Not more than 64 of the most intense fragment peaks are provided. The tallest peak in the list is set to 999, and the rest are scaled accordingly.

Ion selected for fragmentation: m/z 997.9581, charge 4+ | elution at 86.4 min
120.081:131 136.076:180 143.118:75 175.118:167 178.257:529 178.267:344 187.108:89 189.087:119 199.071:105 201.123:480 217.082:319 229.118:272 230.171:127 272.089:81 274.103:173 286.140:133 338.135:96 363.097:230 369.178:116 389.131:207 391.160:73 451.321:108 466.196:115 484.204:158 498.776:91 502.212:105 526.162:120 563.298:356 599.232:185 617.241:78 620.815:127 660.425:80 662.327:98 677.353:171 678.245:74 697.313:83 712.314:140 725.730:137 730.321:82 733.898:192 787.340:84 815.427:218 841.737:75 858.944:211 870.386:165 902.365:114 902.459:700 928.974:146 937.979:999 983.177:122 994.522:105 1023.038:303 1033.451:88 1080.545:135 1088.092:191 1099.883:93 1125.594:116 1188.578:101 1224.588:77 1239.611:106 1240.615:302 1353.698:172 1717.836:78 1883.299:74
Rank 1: DLGTDDLGTYSC[+57.0215]DVTDTDGIASSYLIDEEEMK[+304.2071]R 99%
PTMs: carbamidomethylation on C12 and a TMTpro tag on K32 | Precursor mass error: -0.4 ppm | Explained intensity: 73% | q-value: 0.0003 | From protein: Myomesin-1 (Myom1, Q62234) | Location: 1181-1213 | Organism: Mus musculus | Observed mass: 3987.803 Da
Explained peaks:
937.979: y13++
902.459: y12++
201.123: a2
563.298: y6++
217.082: int TD
1023.038: y15++
1240.615: y7
229.118: b2
363.097: int SC[+57.0215]D
815.427: y10++
858.944: y11++
389.131: int GTDD
733.898: y9++
599.232: b6-H2O
136.076: imm(Y)
274.103: int GTD
1353.698: y8
677.353: y8++
175.118: y1
870.386: b9-H2O
484.204: b5-H2O
928.974: y13-H2O++
712.314: b7-H2O
1080.545: y16++
286.140: b3
620.815: y7++
526.162: int YSC[+57.0215]D
189.087: int TD-CO
1125.594: y6
369.178: b4-H2O
199.071: int TD-H2O
502.212: b5
994.522: y14++
1188.578: y18++
338.135: int SSY
498.776: y5++
1033.451: b10-H2O
787.340: b8
730.321: b7
617.241: b6

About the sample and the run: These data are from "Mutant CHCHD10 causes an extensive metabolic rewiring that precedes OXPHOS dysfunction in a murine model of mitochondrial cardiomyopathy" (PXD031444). Species of origin: Mus musculus. Sample conditions: material: heart. Digestion protease: trypsin. Spectra from Orbitrap Fusion Lumos, fragmentation method HCD.